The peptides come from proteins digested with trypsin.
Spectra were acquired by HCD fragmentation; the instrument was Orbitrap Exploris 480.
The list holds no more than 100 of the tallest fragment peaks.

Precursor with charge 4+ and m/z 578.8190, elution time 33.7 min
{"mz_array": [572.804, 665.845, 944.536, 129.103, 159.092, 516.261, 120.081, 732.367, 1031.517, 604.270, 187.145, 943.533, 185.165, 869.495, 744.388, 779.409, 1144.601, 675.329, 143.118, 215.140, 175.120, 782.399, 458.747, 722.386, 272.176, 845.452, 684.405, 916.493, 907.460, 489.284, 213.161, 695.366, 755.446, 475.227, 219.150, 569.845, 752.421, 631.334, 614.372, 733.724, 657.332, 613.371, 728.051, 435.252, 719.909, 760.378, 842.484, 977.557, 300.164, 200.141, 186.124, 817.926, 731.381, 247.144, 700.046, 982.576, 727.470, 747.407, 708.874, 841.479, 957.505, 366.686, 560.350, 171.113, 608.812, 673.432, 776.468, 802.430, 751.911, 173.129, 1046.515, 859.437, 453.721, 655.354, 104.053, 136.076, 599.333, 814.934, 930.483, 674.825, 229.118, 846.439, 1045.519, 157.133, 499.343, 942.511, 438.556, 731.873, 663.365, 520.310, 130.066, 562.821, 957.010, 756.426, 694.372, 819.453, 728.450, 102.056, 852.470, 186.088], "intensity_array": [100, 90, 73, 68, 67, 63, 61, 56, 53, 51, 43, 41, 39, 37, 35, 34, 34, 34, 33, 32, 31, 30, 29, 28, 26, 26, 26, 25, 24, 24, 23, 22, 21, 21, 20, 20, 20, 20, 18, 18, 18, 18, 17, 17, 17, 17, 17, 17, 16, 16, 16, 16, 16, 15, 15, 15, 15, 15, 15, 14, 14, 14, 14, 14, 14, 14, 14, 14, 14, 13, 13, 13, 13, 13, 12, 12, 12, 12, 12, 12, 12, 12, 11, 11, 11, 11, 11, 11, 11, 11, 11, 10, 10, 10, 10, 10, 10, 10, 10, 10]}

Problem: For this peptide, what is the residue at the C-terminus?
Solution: Arginine, R.

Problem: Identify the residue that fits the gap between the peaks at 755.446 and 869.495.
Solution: That is a gap of 114.049, so it matches asparagine (N) (residue mass 114.043).

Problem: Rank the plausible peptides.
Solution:
1. LTGKVNAANLWLDALKEQGDR [near certain, 99%]

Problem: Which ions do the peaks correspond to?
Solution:
ion	m/z
immonium E	102.056
immonium W	159.092
y(1)	175.120
int. NA	186.088
int. GK	186.124
a(2)	187.145
b(2)	215.140
int. LD	229.118
y(6)++	366.686
b(9)++	435.252
y(8)++	458.747
y(4)	475.227
y(9)++	516.261
y(10)++	572.804
y(5)	604.270
b(6)	613.371
y(11)-NH3++	657.332
y(11)++	665.845
b(7)	684.405
y(19)+++	700.046
y(12)++	722.386
y(6)	732.367
y(20)+++	733.724
b(8)	755.446
y(13)++	779.409
y(14)++	814.934
y(7)	845.452
b(9)-NH3	852.470
b(9)	869.495
y(16)++	907.460
y(8)	916.493
y(17)++	957.010
y(17)++ iso1	957.505
b(10)	982.576
y(9)	1031.517
y(10)	1144.601